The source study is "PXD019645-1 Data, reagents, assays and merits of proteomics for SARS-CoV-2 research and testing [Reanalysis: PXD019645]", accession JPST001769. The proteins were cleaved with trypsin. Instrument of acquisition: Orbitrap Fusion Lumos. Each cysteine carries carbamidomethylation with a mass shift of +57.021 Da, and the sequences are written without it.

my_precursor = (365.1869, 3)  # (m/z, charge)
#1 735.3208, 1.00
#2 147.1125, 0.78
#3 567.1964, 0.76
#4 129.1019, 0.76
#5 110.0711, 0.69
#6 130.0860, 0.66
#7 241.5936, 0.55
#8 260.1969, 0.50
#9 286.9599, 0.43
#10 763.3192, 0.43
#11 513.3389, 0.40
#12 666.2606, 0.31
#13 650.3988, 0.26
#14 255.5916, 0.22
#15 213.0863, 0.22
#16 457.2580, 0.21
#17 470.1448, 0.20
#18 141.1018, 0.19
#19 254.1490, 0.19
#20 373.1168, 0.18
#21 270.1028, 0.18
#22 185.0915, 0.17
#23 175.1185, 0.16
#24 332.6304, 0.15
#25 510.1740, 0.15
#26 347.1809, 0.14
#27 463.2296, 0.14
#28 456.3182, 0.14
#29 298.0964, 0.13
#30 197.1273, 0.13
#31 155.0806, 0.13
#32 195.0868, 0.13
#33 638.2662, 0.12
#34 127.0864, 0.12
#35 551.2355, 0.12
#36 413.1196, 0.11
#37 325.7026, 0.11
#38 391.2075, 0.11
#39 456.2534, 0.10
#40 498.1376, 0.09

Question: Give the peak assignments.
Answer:
110.07	H immonium
129.10	y(1)-H2O+
130.09	y(1)-NH3+
141.10	a(2)+
147.11	y(1)+
254.15	internal-GPV
260.20	y(2)+
325.70	y(6)++
373.12	internal-PDC
391.21	internal-HGPV
456.32	y(4)+
463.23	y(8)++
470.14	internal-DCHG
510.17	internal-PDCH
513.34	y(5)+
567.20	internal-PDCHG
650.40	y(6)+

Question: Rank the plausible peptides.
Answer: APDCHGPVLK (prob. 0.99)

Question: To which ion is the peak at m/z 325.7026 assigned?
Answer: Peak m/z 325.7026 -> y(6)++: the last 6 residues (HGPVLK), charge 2+.

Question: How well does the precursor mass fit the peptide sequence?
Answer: The deviation from the calculated m/z of 365.1868 is +0.2 ppm.